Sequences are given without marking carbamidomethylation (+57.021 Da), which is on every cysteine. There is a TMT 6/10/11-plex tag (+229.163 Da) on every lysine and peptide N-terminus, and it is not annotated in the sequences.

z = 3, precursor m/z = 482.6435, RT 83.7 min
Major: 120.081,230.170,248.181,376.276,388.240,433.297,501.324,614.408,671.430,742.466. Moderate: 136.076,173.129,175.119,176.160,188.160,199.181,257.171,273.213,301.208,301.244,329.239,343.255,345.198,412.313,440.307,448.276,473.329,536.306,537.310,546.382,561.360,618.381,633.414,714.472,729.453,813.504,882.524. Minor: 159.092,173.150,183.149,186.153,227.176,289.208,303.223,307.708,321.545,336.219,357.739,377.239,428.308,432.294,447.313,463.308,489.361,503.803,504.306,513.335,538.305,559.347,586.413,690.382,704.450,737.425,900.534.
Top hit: ASILGAASIGK
Estimated probability: 0.99
Chemical formula: C59[13C]8H118N14[15N]2O18
Calculated mass: 1444.9019 Da
Intensity explained: 59%
Source protein: Phospholipase DDHD1 (Ddhd1, Q80YA3)
Protein positions: 392-402
Organism: Mus musculus
Observed mass: 1444.909 Da
Marked peaks:
| m/z | ion |
|---|---|
| 199.181 | internal IL-CO |
| 227.176 | internal IL |
| 230.170 | intact tag |
| 273.213 | a1 |
| 301.208 | b1 |
| 376.276 | y1 |
| 388.240 | b2 |
| 433.297 | y2 |
| 473.329 | a3 |
| 501.324 | b3 |
| 546.382 | y3 |
| 586.413 | a4 |
| 614.408 | b4 |
| 633.414 | y4 |
| 671.430 | b5 |
| 704.450 | y5 |
| 714.472 | a6 |
| 742.466 | b6 |
| 813.504 | b7 |
| 882.524 | b8-H2O |
| 900.534 | b8 |

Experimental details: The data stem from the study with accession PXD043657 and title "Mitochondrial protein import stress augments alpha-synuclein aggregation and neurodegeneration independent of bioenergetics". Species: Mus musculus. Conditions of this sample: material: spinal cord, Triton X-100 insoluble fraction; extract: 0.5% Triton X-100 insoluble fraction. The digestion used trypsin. The instrument in this experiment was Orbitrap Fusion Lumos.